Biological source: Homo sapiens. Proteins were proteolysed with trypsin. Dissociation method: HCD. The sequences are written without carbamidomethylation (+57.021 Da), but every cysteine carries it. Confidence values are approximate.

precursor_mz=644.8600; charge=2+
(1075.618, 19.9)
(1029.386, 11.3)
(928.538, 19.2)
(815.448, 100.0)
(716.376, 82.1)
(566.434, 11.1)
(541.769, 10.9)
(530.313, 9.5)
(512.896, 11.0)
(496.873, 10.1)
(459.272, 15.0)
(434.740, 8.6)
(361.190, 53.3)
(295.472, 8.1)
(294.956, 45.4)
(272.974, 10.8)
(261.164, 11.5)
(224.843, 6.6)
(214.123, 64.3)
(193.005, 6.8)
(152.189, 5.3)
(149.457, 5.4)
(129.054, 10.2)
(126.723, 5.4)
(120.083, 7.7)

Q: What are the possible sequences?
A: VNFLVN[Deamidated]AAGINR (prob. 0.99)

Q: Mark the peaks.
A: F immonium at 120.083, b2 at 214.123, internal-FL at 261.164, b3 at 361.190, y4 at 459.272, y5 at 530.313, y7 at 716.376, y8 at 815.448, y9 at 928.538, y10 at 1075.618